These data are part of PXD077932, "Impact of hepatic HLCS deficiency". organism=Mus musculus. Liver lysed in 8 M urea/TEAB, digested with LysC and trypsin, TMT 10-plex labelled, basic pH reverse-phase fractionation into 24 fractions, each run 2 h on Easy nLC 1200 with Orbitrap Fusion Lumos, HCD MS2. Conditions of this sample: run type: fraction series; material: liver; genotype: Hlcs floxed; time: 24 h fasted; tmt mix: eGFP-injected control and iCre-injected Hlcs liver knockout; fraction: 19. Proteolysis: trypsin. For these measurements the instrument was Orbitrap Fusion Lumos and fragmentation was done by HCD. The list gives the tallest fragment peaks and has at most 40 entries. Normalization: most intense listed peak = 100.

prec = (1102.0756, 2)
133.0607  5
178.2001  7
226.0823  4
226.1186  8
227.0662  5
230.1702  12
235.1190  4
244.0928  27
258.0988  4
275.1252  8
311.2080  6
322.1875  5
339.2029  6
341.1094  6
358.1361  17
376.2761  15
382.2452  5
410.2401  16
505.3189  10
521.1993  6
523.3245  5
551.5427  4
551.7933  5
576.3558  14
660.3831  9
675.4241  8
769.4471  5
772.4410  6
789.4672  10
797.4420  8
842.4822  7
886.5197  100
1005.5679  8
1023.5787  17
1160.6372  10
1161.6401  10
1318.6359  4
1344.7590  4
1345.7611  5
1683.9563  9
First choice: DQNYPGAIAIHHPNVAEK[+229.1629] (prob. 99%)
Modified residues: a TMT 6/10/11-plex tag on K18 | Formula: C95[13C]4H152N27[15N]O29 | Intensity explained: 82% | Bond coverage: 12 of 17 | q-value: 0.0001 | Protein: Protease 1 (P15636) | Location: 343-360 | Order not shown by the fragments: D1-Q2, P5-I8, A9-I10
Fragment annotation:
226.08,b2-H2O
226.12,internal PGA
227.07,b2-NH3
230.17,tag ion
235.12,internal HP
244.09,b2
275.13,internal HH
322.19,internal AIH
339.20,internal PGAI
341.11,b3-NH3
358.14,b3
376.28,y1
410.24,internal PGAIA
505.32,y2
521.20,b4
523.32,internal PGAIAI
576.36,y3
675.42,y4
772.44,y5-NH3
789.47,y5
886.52,y6
1005.57,y7-H2O
1023.58,y7
1160.64,y8
1161.64,y8 isotope
1344.76,y10
1345.76,y10 isotope